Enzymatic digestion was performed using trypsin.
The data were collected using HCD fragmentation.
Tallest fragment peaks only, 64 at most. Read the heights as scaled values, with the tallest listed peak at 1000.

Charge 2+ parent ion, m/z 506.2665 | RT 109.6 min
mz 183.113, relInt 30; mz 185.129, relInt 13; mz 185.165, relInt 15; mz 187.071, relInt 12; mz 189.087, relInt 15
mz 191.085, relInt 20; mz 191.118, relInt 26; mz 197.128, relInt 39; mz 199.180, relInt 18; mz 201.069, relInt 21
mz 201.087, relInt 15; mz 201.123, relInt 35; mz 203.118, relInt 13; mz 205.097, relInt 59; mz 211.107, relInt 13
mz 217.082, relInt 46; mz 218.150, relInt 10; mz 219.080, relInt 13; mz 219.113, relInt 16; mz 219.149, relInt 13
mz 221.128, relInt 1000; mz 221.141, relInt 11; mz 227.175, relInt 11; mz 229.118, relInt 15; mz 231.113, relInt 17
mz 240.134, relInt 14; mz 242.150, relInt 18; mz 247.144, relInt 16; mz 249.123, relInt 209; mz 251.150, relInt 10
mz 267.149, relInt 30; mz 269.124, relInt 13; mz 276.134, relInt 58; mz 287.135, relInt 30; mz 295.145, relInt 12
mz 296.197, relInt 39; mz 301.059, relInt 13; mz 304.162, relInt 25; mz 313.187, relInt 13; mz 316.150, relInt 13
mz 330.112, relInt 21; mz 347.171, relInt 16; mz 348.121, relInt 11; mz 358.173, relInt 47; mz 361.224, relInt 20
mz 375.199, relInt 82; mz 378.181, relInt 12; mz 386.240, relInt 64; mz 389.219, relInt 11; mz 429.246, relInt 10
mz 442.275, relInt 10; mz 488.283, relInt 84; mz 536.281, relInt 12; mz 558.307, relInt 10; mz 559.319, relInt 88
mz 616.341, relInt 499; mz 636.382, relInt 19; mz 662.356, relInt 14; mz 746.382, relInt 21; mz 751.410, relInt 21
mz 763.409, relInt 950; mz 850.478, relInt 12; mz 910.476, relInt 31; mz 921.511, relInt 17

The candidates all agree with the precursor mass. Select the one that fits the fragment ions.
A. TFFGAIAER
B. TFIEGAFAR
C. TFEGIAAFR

Answer A: TFFGAIAER. b and y ions matched to peaks: 8 for A, 3 for B and 3 for C.

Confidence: 99%
Matched peaks: 304.162 -> y2 | 375.199 -> y3 | 488.283 -> y4 | 559.319 -> y5 | 616.341 -> y6 | 763.409 -> y7 | 910.476 -> y8 | 249.123 -> b2 | 287.135 -> y2-17 | 358.173 -> y3-17 | 746.382 -> y7-17 | 231.113 -> b2-18 | 378.181 -> b3-18 | 221.128 -> a2 | 185.129 -> internal-AI | 201.087 -> internal-AE | 205.097 -> internal-FG | 242.150 -> internal-GAI | 267.149 -> internal-FF-28 | 276.134 -> internal-FGA | 295.145 -> internal-FF | 313.187 -> internal-GAIA | 389.219 -> internal-FGAI
Further peaks fit a co-eluting peptide: MSEVFAVDIHPAAK, charge 3, m/z 505.59; its peaks: 218.150 -> y2 | 219.080 -> b2 | 348.121 -> b3 | 386.240 -> y4 | 636.382 -> y6 | 751.410 -> y7 | 850.478 -> y8 | 921.511 -> y9